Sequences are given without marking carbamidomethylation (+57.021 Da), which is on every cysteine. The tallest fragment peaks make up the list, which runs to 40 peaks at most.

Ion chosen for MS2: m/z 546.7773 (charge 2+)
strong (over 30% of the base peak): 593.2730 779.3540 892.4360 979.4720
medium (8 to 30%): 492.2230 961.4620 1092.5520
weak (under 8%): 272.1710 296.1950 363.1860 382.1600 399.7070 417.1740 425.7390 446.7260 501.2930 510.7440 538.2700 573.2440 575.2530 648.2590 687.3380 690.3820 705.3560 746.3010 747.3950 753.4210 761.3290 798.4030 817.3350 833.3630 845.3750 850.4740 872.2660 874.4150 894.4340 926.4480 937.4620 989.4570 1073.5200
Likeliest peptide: ISIWTETDK
P(correct): 99%
Not ruled out: -
Modifications: none
Theoretical neutral mass: 1091.5499 Da
Precursor error: -9.0 ppm
Matched intensity: 81%
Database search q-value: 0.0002
Measured neutral mass: 1091.540 Da
Annotation:
m/z 296.1950: b3-H2O
m/z 363.1860: y3
m/z 417.1740: int. WTE
m/z 446.7260: y7++
m/z 492.2230: y4
m/z 538.2700: precursor-NH3++
m/z 593.2730: y5
m/z 779.3540: y6
m/z 874.4150: y7-H2O
m/z 892.4360: y7
m/z 961.4620: y8-H2O
m/z 979.4720: y8
m/z 1092.5520: precursor

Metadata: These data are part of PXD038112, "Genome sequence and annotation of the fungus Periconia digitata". Species of origin: Periconia digitata. Sample conditions: strain: Y3 (CNCM I-4278); material: mycelium. Proteolysis was carried out with trypsin. Mass spectrometer used: timsTOF Pro.